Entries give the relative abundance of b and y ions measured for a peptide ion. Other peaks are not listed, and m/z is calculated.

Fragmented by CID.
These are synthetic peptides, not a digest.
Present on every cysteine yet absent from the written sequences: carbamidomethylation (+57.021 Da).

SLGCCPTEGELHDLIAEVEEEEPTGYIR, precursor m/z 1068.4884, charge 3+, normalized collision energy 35
BEGIN PEAKS
451.266[10] y3,
508.288[50] y4,
578.206[20] b5,
609.336[20] y5,
671.282[20] b12 2+,
706.388[999] y6,
725.838[10] y12 2+,
728.795[20] b13 2+,
761.357[30] y13 2+,
776.307[80] b7,
785.337[60] b14 2+,
817.899[50] y14 2+,
835.431[480] y7,
841.879[170] b15 2+,
874.441[10] y15 2+,
877.398[70] b16 2+,
905.349[30] b8,
941.919[320] b17 2+,
962.371[10] b9,
964.473[340] y8,
991.453[350] b18 2+,
1000.484[40] y17 2+,
1055.975[80] b19 2+,
1057.026[190] y18 2+,
1091.413[20] b10,
1093.516[330] y9,
1120.496[240] b20 2+,
1121.547[140] y19 2+,
1150.058[110] y20 2+,
1185.017[330] b21 2+,
1204.497[100] b11,
1214.579[20] y21 2+,
1222.559[500] y10,
1249.539[839] b22 2+,
1313.630[260] y23 2+,
1321.627[180] y11,
1341.556[20] b12,
1348.589[60] b24 2+,
1377.099[50] b25 2+,
1393.645[110] y24 2+,
1450.670[130] y12,
1456.583[10] b13,
1458.631[140] b26 2+,
1473.660[10] y25 2+,
1502.171[80] y26 2+,
1515.173[130] b27 2+,
1521.707[170] y13,
1569.667[30] b14,
1634.791[30] y14,
1682.751[60] b15,
1753.788[30] b16,
1882.831[20] b17
END PEAKS

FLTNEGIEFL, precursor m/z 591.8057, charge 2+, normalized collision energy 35
BEGIN PEAKS
261.160[40] b2,
279.170[460] y2,
362.207[120] b3,
408.213[529] y3,
476.250[170] b4,
521.297[80] y4,
578.318[619] y5,
605.293[310] b5,
662.314[80] b6,
707.361[200] y6,
775.398[729] b7,
821.404[190] y7,
904.441[999] b8,
922.452[80] y8,
1035.536[50] y9,
1051.510[569] b9
END PEAKS

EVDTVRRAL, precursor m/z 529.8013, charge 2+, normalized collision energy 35
BEGIN PEAKS
203.139[11] y2,
229.118[22] b2,
350.685[22] b6 2+,
358.232[999] y6 2+,
359.240[66] y3,
415.746[198] y7 2+,
428.735[110] b7 2+,
445.193[22] b4,
464.254[406] b8 2+,
465.280[560] y8 2+,
515.341[33] y4,
614.410[11] y5,
700.362[22] b6,
830.484[11] y7,
927.501[33] b8
END PEAKS

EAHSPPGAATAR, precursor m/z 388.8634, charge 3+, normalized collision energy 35
BEGIN PEAKS
175.119[26] y1,
201.087[105] b2,
209.624[210] y4 2+,
245.143[131] y5 2+,
246.156[210] y2,
310.145[184] b6 2+,
322.180[53] y7 2+,
338.656[79] b7 2+,
347.204[710] y3,
370.706[184] y8 2+,
374.175[789] b8 2+,
409.693[315] b9 2+,
418.241[999] y4,
460.217[105] b10 2+,
489.278[237] y5,
522.231[26] b5,
546.299[289] y6,
676.305[105] b7,
747.342[105] b8
END PEAKS

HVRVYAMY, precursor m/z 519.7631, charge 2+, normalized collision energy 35
BEGIN PEAKS
182.081[250] y1,
237.135[230] b2,
246.656[50] b4 2+,
313.122[130] y2,
328.187[60] b5 2+,
363.706[440] b6 2+,
384.159[20] y3,
393.236[50] b3,
429.226[999] b7 2+,
492.304[80] b4,
547.222[10] y4,
655.367[140] b5,
726.405[519] b6,
802.392[270] y6,
857.445[559] b7,
901.460[120] y7
END PEAKS